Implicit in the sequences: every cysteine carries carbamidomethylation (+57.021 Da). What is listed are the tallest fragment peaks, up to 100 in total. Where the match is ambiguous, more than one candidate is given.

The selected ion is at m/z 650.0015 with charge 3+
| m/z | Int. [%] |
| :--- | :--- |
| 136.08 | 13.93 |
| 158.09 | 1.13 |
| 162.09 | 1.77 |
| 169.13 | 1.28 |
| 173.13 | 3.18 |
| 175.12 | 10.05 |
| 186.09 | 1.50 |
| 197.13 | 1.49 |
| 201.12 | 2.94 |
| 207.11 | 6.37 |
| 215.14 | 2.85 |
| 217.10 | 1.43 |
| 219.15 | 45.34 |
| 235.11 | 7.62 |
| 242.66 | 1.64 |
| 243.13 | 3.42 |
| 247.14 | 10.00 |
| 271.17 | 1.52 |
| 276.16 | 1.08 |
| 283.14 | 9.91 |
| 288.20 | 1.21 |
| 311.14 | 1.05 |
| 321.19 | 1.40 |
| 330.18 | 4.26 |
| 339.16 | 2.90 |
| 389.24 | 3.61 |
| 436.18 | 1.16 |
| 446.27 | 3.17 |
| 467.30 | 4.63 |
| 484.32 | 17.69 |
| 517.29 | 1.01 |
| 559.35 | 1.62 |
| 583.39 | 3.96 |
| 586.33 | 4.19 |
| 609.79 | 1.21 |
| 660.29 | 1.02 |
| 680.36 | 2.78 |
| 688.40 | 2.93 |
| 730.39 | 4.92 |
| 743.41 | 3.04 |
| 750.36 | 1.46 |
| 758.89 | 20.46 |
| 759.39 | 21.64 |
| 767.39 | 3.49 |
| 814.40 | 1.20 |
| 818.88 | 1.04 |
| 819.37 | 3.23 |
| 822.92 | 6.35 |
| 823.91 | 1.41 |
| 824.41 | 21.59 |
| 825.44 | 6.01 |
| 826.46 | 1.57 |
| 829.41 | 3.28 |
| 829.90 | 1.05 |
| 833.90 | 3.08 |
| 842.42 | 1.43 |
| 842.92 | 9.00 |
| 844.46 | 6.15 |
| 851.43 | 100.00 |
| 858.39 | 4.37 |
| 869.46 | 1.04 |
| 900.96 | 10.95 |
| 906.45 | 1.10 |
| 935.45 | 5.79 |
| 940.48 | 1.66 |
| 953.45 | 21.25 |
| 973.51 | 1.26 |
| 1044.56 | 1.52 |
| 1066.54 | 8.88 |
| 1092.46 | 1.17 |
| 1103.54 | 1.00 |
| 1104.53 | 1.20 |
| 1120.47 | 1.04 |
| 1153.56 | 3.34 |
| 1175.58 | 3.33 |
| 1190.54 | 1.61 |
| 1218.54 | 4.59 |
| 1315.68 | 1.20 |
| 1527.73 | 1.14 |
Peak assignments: y(1)+ (175.12), y(2)+ (288.20), y(4)+ (484.32), y(4)++ (242.66), y(5)+ (583.39), y(6)+ (743.41), y(7)+ (844.46), y(8)+ (973.51), y(10)+ (1175.58), y(14)++ (758.89), y(15)++ (822.92), y(16)++ (851.43), y(17)++ (900.96), b(2)+ (247.14), y(1)-NH3+ (158.09), y(2)-NH3+ (271.17), y(4)-NH3+ (467.30), y(7)-H2O+ (826.46), y(15)-NH3++ (814.40), y(16)-H2O++ (842.42), y(16)-NH3++ (842.92), a(2)+ (219.15), internal VP-CO (169.13), internal GQ (186.09), internal VP (197.13), y(14)++ isotope (759.39)
Peptide: FVGQGGARMAETCVPVLR [0.99]
Formula: C83H138N26O24S2
Cleavages seen: 12 of 17
Protein: Uromodulin (UMOD, P07911)
Protein positions: 205-222
Precursor neutral mass: 1946.983 Da

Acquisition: The sample was prepared from Homo sapiens. Sample conditions: material: urine; method: MStern blot, Q Exactive, 75 min gradient, DDA. The protease used was trypsin. Frag. method: HCD.